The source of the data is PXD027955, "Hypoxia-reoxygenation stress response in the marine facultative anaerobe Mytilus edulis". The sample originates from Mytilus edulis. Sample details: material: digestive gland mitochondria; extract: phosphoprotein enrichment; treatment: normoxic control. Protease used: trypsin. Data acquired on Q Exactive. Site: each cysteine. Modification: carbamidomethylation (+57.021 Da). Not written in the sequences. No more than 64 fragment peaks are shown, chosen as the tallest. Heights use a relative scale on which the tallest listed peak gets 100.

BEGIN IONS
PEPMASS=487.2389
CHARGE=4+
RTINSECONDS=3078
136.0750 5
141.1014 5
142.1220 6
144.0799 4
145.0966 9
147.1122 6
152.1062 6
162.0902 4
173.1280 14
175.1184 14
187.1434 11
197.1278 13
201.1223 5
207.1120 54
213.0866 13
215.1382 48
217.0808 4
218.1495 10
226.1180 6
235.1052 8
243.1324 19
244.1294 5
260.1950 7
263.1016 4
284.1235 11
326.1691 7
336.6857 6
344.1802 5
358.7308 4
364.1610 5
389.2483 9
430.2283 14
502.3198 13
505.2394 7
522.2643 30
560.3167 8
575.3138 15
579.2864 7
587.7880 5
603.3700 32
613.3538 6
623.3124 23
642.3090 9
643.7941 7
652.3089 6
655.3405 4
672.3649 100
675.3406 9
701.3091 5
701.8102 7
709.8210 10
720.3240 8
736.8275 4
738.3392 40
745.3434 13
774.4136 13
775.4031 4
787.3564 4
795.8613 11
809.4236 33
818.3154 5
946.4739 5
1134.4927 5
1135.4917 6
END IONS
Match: LELTADENNHHPGELTR, probability 99%
Mods: none
Error: -1.3 ppm
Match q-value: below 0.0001
Protein's organism: Mytilus edulis
Measured neutral mass: 1944.926 Da
Order not fixed by the main ion series: L1-E2, G13-E14, L15-T16
Fragment ions:
| m/z | ion |
|---|---|
| 175.12 | y1 |
| 215.14 | a2 |
| 243.13 | b2 |
| 284.12 | internal PGE |
| 326.17 | internal ELT-H2O |
| 336.69 | y6++ |
| 344.18 | internal ELT |
| 389.25 | y3 |
| 575.31 | y5 |
| 587.79 | y10++ |
| 643.79 | y11-NH3++ |
| 652.31 | y11++ |
| 655.34 | y6-NH3 |
| 672.36 | y6 |
| 701.31 | y12-NH3++ |
| 701.81 | y12-NH3++ 13C |
| 709.82 | y12++ |
| 736.83 | y13-NH3++ |
| 745.34 | y13++ |
| 787.36 | y14-NH3++ |
| 795.86 | y14++ |
| 809.42 | y7 |
| 946.47 | y8 |